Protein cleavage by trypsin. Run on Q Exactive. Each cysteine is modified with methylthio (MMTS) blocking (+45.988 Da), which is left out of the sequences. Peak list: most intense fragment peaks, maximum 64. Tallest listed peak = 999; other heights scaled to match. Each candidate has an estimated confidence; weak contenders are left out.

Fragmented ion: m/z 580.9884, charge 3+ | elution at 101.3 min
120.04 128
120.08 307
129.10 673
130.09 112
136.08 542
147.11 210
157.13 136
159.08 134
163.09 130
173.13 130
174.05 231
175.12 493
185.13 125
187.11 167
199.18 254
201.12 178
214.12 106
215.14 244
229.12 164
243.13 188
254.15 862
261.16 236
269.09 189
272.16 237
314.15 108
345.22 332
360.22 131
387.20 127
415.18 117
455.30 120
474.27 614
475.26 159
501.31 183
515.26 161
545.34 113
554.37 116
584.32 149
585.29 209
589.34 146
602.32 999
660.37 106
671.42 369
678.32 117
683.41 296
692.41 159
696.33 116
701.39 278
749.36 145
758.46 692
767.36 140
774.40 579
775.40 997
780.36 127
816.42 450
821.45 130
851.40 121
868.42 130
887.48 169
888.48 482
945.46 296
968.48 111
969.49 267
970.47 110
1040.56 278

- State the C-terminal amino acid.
  R (arginine).

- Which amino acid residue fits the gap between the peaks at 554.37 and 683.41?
  Subtraction gives 129.04, which matches the residue mass of glutamate (E) (129.04).

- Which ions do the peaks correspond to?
  175.12 y1; 345.22 y3; 474.27 y4; 602.32 y5; 701.39 y6; 816.42 y7; 945.46 y8; 455.30 b4; 554.37 b5; 683.41 b6; 1040.56 b9; 585.29 y5-NH3; 775.40 b14-NH3 2+

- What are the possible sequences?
  LKNVVELEDVQEAVR - 0.99

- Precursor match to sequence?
  Calculated m/z: 580.9879; error: +0.9 ppm.

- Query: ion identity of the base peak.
  The peak at m/z 602.32 comes from y5, that is, the last 5 residues (QEAVR), charge 1+.